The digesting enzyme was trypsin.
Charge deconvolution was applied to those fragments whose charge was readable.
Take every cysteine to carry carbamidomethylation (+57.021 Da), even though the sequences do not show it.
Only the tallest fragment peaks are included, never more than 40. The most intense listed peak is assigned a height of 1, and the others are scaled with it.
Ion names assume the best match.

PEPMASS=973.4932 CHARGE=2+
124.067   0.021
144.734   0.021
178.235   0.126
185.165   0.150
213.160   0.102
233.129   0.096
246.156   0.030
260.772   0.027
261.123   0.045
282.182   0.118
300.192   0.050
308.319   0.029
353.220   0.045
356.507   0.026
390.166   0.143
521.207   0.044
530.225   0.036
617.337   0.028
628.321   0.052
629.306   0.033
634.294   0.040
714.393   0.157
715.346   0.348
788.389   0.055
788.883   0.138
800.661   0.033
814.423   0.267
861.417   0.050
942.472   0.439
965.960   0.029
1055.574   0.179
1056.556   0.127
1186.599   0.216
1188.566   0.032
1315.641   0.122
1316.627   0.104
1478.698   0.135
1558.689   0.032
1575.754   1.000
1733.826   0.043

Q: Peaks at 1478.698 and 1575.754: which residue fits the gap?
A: Subtraction gives 97.056, which matches the residue mass of proline (P) (97.053).

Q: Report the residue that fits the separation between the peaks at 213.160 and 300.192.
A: Observed 87.032, residue mass 87.032, matched to serine (S).

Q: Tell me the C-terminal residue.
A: Arginine (R)

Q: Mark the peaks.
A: y2 at 246.156 | y6 at 628.321 | y7 at 715.346 | y8 at 814.423 | y9 at 942.472 | y10 at 1055.574 | y11 at 1186.599 | y12 at 1315.641 | y13 at 1478.698 | y14 at 1575.754 | y14++ at 788.389 | y16 at 1733.826 | b2 at 213.160 | b3 at 300.192 | b3-H2O at 282.182 | b4-H2O at 353.220 | a2 at 185.165 | int(PY-CO) at 233.129 | int(PY) at 261.123 | int(PYE) at 390.166 | int(PYEM) at 521.207 | int(PYEML) at 634.294

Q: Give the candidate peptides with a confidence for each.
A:
1) VLSAPYEMLQVSSTGHAR - 99%

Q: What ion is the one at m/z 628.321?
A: At m/z 628.321: y6, corresponding to the last 6 residues (STGHAR), charge 1+.

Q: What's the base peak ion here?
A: The peak at m/z 1575.754 comes from y14, that is, the last 14 residues (PYEMLQVSSTGHAR), charge 1+.

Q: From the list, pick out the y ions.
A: y2, y6, y7, y8, y9, y10, y11, y12, y13, y14 and y16.